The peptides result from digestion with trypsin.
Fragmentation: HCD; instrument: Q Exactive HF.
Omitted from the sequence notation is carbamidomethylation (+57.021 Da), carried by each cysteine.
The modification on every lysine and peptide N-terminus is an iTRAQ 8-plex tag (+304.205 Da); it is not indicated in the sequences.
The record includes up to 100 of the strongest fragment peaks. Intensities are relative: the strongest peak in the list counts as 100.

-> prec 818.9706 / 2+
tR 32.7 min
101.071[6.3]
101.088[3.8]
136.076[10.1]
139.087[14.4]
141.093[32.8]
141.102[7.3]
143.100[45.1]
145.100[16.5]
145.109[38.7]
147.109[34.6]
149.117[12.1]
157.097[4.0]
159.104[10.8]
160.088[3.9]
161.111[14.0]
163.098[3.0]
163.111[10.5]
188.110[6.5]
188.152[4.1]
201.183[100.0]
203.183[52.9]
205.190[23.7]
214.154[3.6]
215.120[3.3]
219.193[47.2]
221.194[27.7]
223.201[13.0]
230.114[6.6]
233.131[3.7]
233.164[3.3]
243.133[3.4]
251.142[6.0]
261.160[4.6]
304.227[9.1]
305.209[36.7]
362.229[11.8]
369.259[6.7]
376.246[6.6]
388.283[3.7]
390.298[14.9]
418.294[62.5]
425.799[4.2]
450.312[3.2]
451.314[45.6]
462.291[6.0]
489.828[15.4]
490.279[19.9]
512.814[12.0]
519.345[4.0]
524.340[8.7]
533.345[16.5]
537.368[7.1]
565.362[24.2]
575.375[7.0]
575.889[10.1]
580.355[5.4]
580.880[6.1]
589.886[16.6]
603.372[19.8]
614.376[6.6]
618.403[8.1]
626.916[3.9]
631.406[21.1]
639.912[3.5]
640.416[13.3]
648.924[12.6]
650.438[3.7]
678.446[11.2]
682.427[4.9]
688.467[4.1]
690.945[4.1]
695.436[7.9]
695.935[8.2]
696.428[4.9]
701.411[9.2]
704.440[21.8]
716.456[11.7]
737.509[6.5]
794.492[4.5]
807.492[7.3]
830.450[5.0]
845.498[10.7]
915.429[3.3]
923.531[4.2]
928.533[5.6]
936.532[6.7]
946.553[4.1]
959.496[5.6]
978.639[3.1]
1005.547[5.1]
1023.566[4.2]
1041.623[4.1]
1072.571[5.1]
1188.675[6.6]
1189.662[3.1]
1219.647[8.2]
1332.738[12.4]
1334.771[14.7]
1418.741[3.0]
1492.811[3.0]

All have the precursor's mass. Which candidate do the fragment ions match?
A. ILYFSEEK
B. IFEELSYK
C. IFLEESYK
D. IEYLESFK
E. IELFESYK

Chosen: C (IFLEESYK). Matching b and y ions: 5 for A, 9 for B, 13 for C, 3 for D and 9 for E.

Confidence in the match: 0.99
Marked peaks: 451.31 -> y1 +K | 614.38 -> y2 +Y | 701.41 -> y3 +S | 830.45 -> y4 +E | 959.50 -> y5 +E | 1072.57 -> y6 +L | 1219.65 -> y7 +F | 418.29 -> b1 +I | 565.36 -> b2 +F | 678.45 -> b3 +L | 807.49 -> b4 +E | 936.53 -> b5 +E | 1023.57 -> b6 +S | 1005.55 -> b6-H2O | 390.30 -> a1 | 537.37 -> a2 | 136.08 -> immonium Y | 305.21 -> whole tag